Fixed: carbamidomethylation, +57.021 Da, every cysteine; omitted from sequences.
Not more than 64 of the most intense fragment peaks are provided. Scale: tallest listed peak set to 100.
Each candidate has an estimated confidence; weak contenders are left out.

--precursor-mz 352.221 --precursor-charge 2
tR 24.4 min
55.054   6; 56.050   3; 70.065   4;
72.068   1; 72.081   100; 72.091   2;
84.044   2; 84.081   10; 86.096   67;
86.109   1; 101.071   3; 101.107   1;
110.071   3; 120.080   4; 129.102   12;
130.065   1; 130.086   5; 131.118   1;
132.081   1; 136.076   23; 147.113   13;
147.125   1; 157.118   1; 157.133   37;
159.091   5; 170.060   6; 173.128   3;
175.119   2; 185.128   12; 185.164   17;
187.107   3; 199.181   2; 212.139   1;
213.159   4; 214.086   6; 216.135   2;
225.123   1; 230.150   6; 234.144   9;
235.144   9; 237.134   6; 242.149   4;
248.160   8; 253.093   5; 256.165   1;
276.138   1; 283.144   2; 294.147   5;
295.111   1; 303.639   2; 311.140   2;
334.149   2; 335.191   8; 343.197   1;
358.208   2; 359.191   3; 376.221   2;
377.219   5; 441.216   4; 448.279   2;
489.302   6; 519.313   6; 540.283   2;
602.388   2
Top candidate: ALAITSK - 95%
Modifications: none; Theoretical neutral mass: 702.4276 Da; Bond coverage: 5 of 6; Organism: Homo sapiens; Precursor neutral mass: 702.427 Da; Residues whose order the peaks leave open: A1-L2
Peak labels: 86.096 -> immonium L/I, 157.133 -> a2, 147.113 -> y1, 185.128 -> b2, 129.102 -> y1-H2O, 84.081 -> immonium K-NH3, 234.144 -> y2, 335.191 -> y3, 519.313 -> y5, 130.086 -> y1-NH3, 448.279 -> y4, 216.135 -> y2-H2O, 101.107 -> immonium K, 256.165 -> b3

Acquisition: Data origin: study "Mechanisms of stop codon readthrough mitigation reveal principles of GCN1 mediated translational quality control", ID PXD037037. The study's record names Caenorhabditis elegans and Homo sapiens. The proteins were cleaved with trypsin. Spectra were recorded on Q Exactive HF using HCD fragmentation.